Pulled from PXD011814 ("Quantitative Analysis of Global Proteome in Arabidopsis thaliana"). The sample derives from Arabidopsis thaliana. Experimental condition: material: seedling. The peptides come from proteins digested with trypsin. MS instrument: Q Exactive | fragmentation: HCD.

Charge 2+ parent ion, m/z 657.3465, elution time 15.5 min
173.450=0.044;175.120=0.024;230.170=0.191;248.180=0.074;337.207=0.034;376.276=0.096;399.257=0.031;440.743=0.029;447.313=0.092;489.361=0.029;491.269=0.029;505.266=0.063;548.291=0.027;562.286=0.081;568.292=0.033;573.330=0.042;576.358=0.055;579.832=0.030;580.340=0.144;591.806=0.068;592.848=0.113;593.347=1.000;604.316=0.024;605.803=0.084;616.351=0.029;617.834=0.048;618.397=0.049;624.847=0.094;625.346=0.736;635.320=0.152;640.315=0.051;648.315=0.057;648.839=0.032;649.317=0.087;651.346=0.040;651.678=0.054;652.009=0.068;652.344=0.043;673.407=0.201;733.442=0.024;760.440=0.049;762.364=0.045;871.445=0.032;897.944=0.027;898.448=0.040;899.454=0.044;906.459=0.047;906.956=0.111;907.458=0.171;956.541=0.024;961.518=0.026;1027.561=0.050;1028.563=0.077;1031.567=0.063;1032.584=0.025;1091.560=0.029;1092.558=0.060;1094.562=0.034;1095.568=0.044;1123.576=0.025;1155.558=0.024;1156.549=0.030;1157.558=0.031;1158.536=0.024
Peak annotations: p-CH4SO²⁺ at 625.346 | cleaved tag at 230.170 | y1 at 376.276 | y3 at 618.397 | p-NH3²⁺ at 648.839 | y5²⁺ at 440.743 | y2 at 489.361 | y4 at 733.442
Ranked matches:
  (tmt)-GM(ox)M(ox)DELK(tmt) | 0.90
Mods: a TMT 6/10/11-plex tag on the N-terminus, oxidation on M2, oxidation on M3 and a TMT 6/10/11-plex tag on K7
Elemental formula: C49[13C]8H98N10[15N]2O18S2
Mass error: +0.9 ppm
Share of listed intensity explained: 22%
Bond coverage: 5 of 6
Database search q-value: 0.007
Order not shown by the fragments: G1-M2